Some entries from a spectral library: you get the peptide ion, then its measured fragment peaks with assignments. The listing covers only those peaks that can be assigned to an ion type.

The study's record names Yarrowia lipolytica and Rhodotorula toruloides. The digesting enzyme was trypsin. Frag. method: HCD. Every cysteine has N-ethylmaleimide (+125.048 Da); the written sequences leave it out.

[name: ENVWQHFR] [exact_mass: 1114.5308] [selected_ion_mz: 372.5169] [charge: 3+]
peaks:
    110.070 = 12 = H immonium
    159.090 = 80 = W immonium
    175.118 = 27 = y1+
    226.081 = 24 = b2-H2O+
    230.125 = 27 = y3++
    285.642 = 61 = y4-NH3++
    294.155 = 13 = y4++
    315.144 = 5 = int. WQ
    322.186 = 59 = y2+
    378.681 = 100 = y5-NH3++
    387.195 = 52 = y5++
    436.730 = 14 = y6++
    452.203 = 5 = int. WQH
    459.245 = 91 = y3+
    485.236 = 6 = y7-NH3++
    569.292 = 8 = y4-H2O+
    570.276 = 30 = y4-NH3+
    587.304 = 81 = y4+
    756.357 = 5 = y5-NH3+
    773.382 = 31 = y5+
END
Confidence in the match: 99%

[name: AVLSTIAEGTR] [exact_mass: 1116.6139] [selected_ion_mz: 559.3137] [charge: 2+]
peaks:
    143.117 = 48 = a2+
    171.112 = 39 = b2+
    173.127 = 3 = int. LS-CO
    175.118 = 3 = y1+
    185.164 = 1 = int. VL-CO
    187.143 = 2 = int. TI-CO
    197.127 = 2 = int. TI-H2O
    201.122 = 7 = int. LS
    213.158 = 1 = int. VL
    215.138 = 1 = int. TI
    276.166 = 1 = y2+
    284.160 = 7 = int. LST-H2O
    284.196 = 15 = b3+
    302.170 = 2 = int. LST
    323.679 = 1 = y6++
    333.187 = 13 = y3+
    353.217 = 3 = b4-H2O+
    365.197 = 11 = y7-H2O++
    371.228 = 5 = b4+
    373.208 = 1 = int. STIA
    374.203 = 2 = y7++
    454.265 = 6 = b5-H2O+
    462.230 = 13 = y4+
    465.256 = 4 = y9-H2O++
    472.275 = 2 = b5+
    474.261 = 4 = y9++
    533.267 = 50 = y5+
    550.309 = 3 = prec-H2O++
    567.348 = 2 = b6-H2O+
    585.359 = 1 = b6+
    646.351 = 34 = y6+
    729.385 = 1 = y7-H2O+
    747.399 = 43 = y7+
    816.420 = 5 = y8-H2O+
    834.430 = 100 = y8+
    929.503 = 5 = y9-H2O+
    947.513 = 78 = y9+
END
Confidence in the match: 99%

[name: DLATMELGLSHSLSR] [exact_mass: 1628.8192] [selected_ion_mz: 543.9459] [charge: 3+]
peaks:
    110.071 = 5 = H immonium
    175.119 = 8 = y1+
    201.123 = 100 = a2+
    229.118 = 38 = b2+
    300.156 = 9 = b3+
    362.139 = 5 = int. TME
    401.206 = 5 = b4+
    428.737 = 10 = y8++
    433.176 = 6 = int. ATME
    462.266 = 7 = y4+
    485.278 = 18 = y9++
    537.944 = 9 = prec-H2O+++
    540.795 = 7 = y10-H2O++
    549.801 = 13 = y10++
    599.326 = 7 = y5+
    615.320 = 35 = y11++
    665.844 = 41 = y12++
    686.359 = 19 = y6+
    692.358 = 19 = y13-H2O++
    701.362 = 80 = y13++
    856.466 = 29 = y8+
    969.546 = 12 = y9+
    1098.591 = 9 = y10+
END
Confidence in the match: 99%

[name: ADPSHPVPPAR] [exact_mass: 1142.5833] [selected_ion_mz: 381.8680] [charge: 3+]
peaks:
    110.071 = 45 = H immonium
    159.076 = 18 = a2+
    175.118 = 8 = y1+
    187.071 = 17 = b2+
    220.635 = 12 = y4++
    225.099 = 4 = int. SH
    235.118 = 4 = int. HP
    304.140 = 10 = int. PSH-H2O
    322.152 = 7 = int. PSH
    343.209 = 11 = y3+
    387.225 = 13 = y7++
    423.235 = 12 = y4-NH3+
    440.264 = 45 = y4+
    479.270 = 15 = y9++
    518.275 = 5 = int. PSHPV
    636.387 = 100 = y6+
END
Confidence in the match: 99%